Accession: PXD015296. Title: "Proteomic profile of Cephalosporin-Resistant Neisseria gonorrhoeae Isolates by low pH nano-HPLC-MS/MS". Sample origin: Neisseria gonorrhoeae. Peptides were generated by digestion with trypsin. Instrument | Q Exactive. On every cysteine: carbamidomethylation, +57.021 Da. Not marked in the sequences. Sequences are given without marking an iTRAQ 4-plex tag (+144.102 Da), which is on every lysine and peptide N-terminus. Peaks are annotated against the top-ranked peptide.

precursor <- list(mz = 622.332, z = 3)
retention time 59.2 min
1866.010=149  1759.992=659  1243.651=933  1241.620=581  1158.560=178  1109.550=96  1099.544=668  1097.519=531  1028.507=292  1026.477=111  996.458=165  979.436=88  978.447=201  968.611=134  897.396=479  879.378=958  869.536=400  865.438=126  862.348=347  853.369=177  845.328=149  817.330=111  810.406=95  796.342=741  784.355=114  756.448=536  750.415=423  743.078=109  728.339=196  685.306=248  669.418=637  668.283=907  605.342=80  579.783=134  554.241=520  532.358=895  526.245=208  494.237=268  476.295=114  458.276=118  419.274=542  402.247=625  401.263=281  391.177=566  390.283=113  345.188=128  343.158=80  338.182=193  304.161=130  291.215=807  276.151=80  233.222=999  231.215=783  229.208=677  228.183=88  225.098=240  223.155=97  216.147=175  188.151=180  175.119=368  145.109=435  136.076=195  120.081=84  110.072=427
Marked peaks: 291.215 [y1+ +K]; 419.274 [y2+ +Q]; 532.358 [y3+ +L]; 669.418 [y4+ +H]; 756.448 [y5+ +S]; 869.536 [y6+ +L]; 968.611 [y7+ +V]; 276.151 [b1+ +M]; 391.177 [b2+ +D]; 554.241 [b3+ +Y]; 668.283 [b4+ +N]; 796.342 [b5+ +Q]; 897.396 [b6+ +T]; 996.458 [b7+ +V]; 1109.550 [b8+ +L]; 401.263 [y2-H2O+]; 402.247 [y2-NH3+]; 476.295 [y7-NH3++]; 879.378 [b6-H2O+]; 978.447 [b7-H2O+]; 979.436 [b7-NH3+]; 526.245 [a3+]; 225.098 [int SH]; 338.182 [int LSH]; 110.072 [imm H]; 136.076 [imm Y]; 145.109 [whole tag]
Hits:
1. MDYNQTVLSHLQK (99%)
Mods: only the fixed ones | Calculated mass: 1863.9757 Da | Matched intensity: 52% | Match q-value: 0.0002 | From protein: Suppressor of fused domain protein (E8M63_12340, A0A1D3GD80) | Protein's organism: Neisseria gonorrhoeae | Measured neutral mass: 1863.974 Da | Order not fixed by the main ion series: none